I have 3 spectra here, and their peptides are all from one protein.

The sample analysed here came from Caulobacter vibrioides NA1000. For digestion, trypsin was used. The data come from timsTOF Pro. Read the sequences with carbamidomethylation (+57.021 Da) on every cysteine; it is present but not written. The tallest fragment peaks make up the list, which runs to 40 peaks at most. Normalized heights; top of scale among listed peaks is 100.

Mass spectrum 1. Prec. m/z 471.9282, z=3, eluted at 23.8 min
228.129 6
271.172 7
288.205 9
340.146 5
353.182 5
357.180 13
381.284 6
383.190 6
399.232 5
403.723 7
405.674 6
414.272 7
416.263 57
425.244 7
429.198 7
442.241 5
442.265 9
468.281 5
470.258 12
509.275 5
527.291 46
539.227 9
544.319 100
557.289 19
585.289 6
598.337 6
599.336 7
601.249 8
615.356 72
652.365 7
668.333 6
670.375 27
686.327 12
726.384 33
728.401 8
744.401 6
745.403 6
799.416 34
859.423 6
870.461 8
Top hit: IKAELDEAQQLR [0.99]
What each peak is: {"y2": 288.21, "y3": 416.26, "y4": 544.32, "y5": 615.36, "y6": 744.40, "y7": 859.42, "b4": 442.27, "b6": 670.38, "b7": 799.42, "b8": 870.46, "y3-NH3": 399.23, "y4-NH3": 527.29, "y6-H2O": 726.38, "b6-H2O": 652.37, "a4": 414.27, "int AELD": 429.20}

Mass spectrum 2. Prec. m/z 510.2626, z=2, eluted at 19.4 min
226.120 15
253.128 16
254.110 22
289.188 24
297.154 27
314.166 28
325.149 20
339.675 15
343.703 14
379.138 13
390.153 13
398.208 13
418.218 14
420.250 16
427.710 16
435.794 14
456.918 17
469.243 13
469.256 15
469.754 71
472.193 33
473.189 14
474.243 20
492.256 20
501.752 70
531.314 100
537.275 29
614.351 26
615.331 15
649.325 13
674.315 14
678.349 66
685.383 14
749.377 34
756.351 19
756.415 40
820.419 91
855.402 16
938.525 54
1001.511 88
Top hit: QAAAM(+15.99)LEAAK [0.99]
What each peak is: {"y3": 289.19, "y5": 531.31, "y6": 678.35, "y6++": 339.68, "y7": 749.38, "y8": 820.42, "y6-CH4SO": 614.35, "y7-CH4SO": 685.38, "b3-H2O": 253.13, "b3-NH3": 254.11, "b4-NH3": 325.15, "b5-NH3": 472.19, "b9-H2O": 855.40, "parent-NH3++": 501.75}

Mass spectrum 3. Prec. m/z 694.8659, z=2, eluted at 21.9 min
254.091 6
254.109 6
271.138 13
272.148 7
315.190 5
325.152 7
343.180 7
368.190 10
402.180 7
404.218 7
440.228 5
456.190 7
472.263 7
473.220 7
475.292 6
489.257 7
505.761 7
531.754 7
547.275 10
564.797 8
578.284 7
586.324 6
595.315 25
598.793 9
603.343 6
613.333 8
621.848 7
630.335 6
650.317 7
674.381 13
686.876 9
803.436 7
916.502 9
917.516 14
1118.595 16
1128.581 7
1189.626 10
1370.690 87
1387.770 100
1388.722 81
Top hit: QAAAMLEAAKADAK [0.99]
What each peak is: {"y4": 404.22, "y6": 603.34, "y7": 674.38, "y8": 803.44, "y9": 916.50, "y11": 1118.60, "y12": 1189.63, "y12++": 595.32, "b3": 271.14, "b5": 473.22, "y6-NH3": 586.32, "b3-NH3": 254.11, "b4-NH3": 325.15, "b5-NH3": 456.19, "parent": 1388.72}

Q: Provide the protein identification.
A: ATP synthase subunit b (atpF, Q9AB66).

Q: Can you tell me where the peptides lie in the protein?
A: IKAELDEAQQLR (48-59), QAAAMLEAAK (79-88), QAAAMLEAAKADAK (79-92).

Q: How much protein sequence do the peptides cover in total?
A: 15% (26 of 169 residues).